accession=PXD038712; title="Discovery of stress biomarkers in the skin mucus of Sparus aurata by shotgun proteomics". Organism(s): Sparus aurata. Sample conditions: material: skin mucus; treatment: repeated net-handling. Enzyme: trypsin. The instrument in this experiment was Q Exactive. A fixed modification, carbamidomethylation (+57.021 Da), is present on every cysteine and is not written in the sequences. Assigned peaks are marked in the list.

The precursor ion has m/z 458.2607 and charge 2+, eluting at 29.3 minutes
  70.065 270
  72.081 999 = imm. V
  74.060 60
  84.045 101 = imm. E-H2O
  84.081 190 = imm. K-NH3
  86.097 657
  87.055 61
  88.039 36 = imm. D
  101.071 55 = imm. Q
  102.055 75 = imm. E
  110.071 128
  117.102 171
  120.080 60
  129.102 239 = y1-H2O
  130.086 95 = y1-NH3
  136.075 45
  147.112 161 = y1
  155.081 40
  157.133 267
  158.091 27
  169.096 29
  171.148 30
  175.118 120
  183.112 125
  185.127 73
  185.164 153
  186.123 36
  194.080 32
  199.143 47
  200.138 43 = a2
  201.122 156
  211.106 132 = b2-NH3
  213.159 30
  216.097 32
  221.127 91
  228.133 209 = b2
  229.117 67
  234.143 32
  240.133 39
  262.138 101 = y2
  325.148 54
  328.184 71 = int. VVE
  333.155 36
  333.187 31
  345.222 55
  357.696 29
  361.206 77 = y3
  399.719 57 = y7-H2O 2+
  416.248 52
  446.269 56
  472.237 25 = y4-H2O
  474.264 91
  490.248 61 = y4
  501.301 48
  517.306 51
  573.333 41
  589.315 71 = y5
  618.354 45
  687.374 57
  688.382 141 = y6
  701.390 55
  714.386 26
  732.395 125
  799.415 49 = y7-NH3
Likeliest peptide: VQVVEVDK
Match probability: 99%
Other candidates: none
Modified residues: none | Elemental formula: C40H70N10O14 | Share of listed intensity explained: 45% | Cleavages seen: 6 of 7 | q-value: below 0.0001 | Protein's organism: Sparus aurata | Precursor neutral mass: 914.507 Da | Residues the ladder does not order: V1-Q2